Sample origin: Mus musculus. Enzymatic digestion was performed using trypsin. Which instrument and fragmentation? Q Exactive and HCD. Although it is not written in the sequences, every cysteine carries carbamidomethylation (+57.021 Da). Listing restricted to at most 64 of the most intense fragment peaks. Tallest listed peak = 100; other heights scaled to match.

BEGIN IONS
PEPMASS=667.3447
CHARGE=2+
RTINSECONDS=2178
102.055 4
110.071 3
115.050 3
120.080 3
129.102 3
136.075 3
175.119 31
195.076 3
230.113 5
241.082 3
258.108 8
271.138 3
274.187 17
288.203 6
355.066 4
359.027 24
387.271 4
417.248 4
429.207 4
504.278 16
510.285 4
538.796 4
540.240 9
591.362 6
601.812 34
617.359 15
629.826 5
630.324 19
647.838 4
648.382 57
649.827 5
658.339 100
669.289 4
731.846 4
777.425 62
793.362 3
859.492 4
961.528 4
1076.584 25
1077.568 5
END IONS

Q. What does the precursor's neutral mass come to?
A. 1332.675 Da, which is the difference m/z − 1.00728 multiplied by 2.

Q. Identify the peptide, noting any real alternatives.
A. QEGK[+114.0429]EGGFIVR, probability 0.99

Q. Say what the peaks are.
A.
  102.055 imm(E)
  115.050 internal GG
  120.080 imm(F)
  175.119 y1
  230.113 a2
  241.082 b2-NH3
  258.108 b2
  274.187 y2
  387.271 y3
  417.248 internal GFIV
  429.207 internal EGK[+114.0429]
  510.285 y8++
  538.796 y9++
  540.240 b4-NH3
  591.362 y5
  648.382 y6
  658.339 p-H2O++
  669.289 b5-NH3
  777.425 y7
  1076.584 y9

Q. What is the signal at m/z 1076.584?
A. m/z 1076.584: y9, the last 9 residues (GKEGGFIVR), charge 1+.